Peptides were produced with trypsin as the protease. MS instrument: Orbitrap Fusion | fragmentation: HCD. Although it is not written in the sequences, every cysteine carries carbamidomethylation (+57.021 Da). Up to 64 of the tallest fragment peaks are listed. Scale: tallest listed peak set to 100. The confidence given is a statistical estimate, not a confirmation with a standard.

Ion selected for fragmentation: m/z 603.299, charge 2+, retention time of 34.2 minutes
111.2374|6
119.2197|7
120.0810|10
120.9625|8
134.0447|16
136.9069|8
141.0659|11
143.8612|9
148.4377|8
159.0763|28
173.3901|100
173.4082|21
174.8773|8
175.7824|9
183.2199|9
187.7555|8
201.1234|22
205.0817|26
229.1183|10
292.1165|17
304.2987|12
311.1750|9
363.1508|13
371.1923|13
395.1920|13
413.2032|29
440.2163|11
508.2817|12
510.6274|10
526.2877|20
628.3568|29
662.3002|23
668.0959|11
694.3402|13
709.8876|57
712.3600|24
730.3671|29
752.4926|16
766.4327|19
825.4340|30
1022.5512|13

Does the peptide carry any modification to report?
None.

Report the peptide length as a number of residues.
Peptide length = 12 residues.

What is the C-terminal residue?
That is aspartate (D).

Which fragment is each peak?
y1 = 134.0447, a2 = 201.1234, y2 = 205.0817, b2 = 229.1183, y3 = 292.1165, y4 = 363.1508, internal-EGLA = 371.1923, b4-H2O = 413.2032, b5-H2O = 526.2877, y7 = 662.3002, b7 = 730.3671, b8-H2O = 825.4340

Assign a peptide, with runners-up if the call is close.
1) EVTTIEGLASAD | secure, 99%

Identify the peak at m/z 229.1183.
The peak at m/z 229.1183 belongs to b2, i.e. the first 2 residues (EV), charge 1+.

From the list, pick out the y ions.
y1, y2, y3, y4 and y7.

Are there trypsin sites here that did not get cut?
None.